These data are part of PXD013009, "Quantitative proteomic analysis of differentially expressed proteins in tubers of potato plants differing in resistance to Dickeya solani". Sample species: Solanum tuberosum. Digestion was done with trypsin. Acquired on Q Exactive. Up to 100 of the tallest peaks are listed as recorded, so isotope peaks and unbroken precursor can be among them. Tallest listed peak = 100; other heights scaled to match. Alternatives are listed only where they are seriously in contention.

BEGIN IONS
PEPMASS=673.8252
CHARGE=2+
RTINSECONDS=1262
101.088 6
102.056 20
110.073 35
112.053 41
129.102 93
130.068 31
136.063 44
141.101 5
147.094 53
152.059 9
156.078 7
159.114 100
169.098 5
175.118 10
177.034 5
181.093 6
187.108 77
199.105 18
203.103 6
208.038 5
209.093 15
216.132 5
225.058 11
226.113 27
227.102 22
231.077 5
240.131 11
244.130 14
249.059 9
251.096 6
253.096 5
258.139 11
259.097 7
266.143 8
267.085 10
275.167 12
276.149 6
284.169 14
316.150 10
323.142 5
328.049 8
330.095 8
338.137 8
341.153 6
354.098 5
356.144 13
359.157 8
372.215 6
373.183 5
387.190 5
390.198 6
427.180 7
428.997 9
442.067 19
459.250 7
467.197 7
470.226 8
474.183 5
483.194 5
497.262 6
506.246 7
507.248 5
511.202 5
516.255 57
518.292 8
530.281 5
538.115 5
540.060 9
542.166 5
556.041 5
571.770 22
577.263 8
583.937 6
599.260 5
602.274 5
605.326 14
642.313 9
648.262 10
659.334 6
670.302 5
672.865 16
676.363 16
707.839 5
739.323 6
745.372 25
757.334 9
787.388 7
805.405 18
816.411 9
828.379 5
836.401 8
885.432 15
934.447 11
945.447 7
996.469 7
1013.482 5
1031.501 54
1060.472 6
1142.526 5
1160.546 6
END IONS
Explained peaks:
y3 +DKQ	390.198
y4 +K	518.292
y5 +S	605.326
y6 +A	676.363
y7 +E	805.405
y8 +E	934.447
y9 +P	1031.501
y9(2+)	516.255
y10 +E	1160.546
b2 +SV	187.108
b3 +E	316.150
y6-NH3	659.334
y7-H2O	787.388
y9-H2O	1013.482
y10-H2O	1142.526
y10-H2O(2+)	571.770
b2-H2O	169.098
b9-H2O(2+)	470.226
a2	159.114
internal-EPE-H2O	338.137
internal-EPE	356.144
internal-PEEA	427.180
internal-PEEASK	642.313
immonium E	102.056
Top candidate: SVEPEEASKDKQ (prob. 99%)
Mods: none
Explained intensity: 36%
Protein's organism: Solanum tuberosum
Measured neutral mass: 1345.636 Da
Apparently also in the isolation window: DKNDKPEDKEAPAATEEK [z=3] - b2 244.130, y4 506.246, y7 745.372, y8 816.411, y9 945.447